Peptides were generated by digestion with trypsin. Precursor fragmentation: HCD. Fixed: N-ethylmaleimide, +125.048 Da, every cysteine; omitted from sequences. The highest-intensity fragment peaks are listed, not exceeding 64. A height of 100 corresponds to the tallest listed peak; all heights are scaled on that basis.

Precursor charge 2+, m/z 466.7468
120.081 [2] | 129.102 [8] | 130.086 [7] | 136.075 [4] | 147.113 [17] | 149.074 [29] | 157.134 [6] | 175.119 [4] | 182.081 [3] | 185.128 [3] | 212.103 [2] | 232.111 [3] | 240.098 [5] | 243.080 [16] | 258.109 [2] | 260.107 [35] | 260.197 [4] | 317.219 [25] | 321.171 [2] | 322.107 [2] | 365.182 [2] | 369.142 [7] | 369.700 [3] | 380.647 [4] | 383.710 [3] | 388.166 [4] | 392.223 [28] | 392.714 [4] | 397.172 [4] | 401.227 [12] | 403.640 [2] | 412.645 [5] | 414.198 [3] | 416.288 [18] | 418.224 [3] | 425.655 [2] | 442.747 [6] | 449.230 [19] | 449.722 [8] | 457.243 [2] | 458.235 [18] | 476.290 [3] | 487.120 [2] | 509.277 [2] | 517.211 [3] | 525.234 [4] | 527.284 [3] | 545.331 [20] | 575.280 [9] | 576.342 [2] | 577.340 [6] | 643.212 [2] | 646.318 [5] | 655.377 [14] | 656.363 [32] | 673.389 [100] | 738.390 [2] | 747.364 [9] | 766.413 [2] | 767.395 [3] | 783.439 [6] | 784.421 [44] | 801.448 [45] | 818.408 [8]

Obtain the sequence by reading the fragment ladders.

Given a precursor m/z of 466.7468 and a charge of 2+, the neutral mass equals 931.479 Da.

The y series goes from the C-terminus, and its starting value is water plus a proton (19.018):
y1 147.113: +128.095 = K
y2 260.197: +113.084 = L/I
y3 317.219: +57.022 = G
y4 416.288: +99.069 = V
y5 545.331: +129.043 = E
y6 673.389: +128.058 = Q
y7 801.448: +128.059 = Q
How far from the last y ion to MH+? 131.04 = M

b ladder, read from the N-terminal end, beginning with a proton (1.007):
b2 260.107: +259.100 = a gap that could be M + Q
b3 388.166: +128.059 = Q
b4 517.211: +129.045 = E

The spectrum is assigned to MQQEVGIK, calculated mass 931.480 Da. Caveat: nothing in these steps tells L from I.

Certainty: almost certain
Explained peaks:
147.113 → y_1 +K
260.197 → y_2 +I
317.219 → y_3 +G
416.288 → y_4 +V
545.331 → y_5 +E
673.389 → y_6 +Q
801.448 → y_7 +Q
401.227 → y_7++
260.107 → b_2 +MQ
388.166 → b_3 +Q
517.211 → b_4 +E
129.102 → y_1-H2O
130.086 → y_1-NH3
655.377 → y_6-H2O
656.363 → y_6-NH3
783.439 → y_7-H2O
784.421 → y_7-NH3
392.223 → y_7-H2O++
392.714 → y_7-NH3++
243.080 → b_2-NH3
232.111 → a_2
458.235 → precursor-NH3++
240.098 → int. QE-H2O
258.109 → int. QE
414.198 → int. QEVG